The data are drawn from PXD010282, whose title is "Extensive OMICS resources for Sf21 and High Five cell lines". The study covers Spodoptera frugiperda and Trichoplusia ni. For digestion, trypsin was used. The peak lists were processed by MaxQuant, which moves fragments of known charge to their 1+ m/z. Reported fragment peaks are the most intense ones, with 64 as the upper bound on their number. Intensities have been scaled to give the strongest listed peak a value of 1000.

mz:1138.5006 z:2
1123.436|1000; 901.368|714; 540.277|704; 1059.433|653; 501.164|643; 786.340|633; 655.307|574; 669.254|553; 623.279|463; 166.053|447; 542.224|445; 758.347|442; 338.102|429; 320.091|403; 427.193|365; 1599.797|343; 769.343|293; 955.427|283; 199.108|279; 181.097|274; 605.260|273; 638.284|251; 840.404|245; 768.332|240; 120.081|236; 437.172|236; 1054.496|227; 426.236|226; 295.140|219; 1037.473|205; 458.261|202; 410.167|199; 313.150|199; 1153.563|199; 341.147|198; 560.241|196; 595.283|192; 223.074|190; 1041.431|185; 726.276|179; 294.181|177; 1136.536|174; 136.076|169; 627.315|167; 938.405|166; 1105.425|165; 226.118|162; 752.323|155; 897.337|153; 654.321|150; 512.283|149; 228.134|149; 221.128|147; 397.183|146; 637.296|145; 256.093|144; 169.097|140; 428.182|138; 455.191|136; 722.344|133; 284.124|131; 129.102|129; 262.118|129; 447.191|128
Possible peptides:
1. DPSQNINWVVPEGGGGPAYN[Deamidated]GM[Oxidation] | 99%
Molecular formula: C98H142N26O35S | Precursor mass error: +0.7 ppm | Explained intensity: 63% | Backbone bonds with an ion: 14 of 21 | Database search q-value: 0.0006 | Order not fixed by the main ion series: D1-Q4, P11-E12, P17-A18
Identified fragments: y1 +M[Oxidation] (166.053) | y2 +G (223.074) | y3 +N[Deamidated] (338.102) | y4 +Y (501.164) | y6 +PA (669.254) | y7 +G (726.276) | y10 +GGG (897.337) | y12 +PE (1123.436) | b4 (428.182) | b5 +N (542.224) | b6 +I (655.307) | b7 +N (769.343) | b8 +W (955.427) | b9 +V (1054.496) | b10 +V (1153.563) | y3-H2O (320.091) | y6-CH4SO (605.260) | y12-CH4SO (1059.433) | y12-H2O (1105.425) | b4-H2O (410.167) | b6-H2O (637.296) | b6-NH3 (638.284) | b7-NH3 (752.323) | b8-NH3 (938.405) | b9-NH3 (1037.473) | b10-NH3 (1136.536) | int PA (169.097) | int GPA (226.118) | int NI (228.134) | int PEG (284.124) | int PSQ-H2O (295.140) | int PSQ (313.150) | int PEGG (341.147) | int PSQN (427.193) | int PEGGGG (455.191) | int PSQNI (540.277) | int PSQNIN (654.321) | imm(Y) (136.076)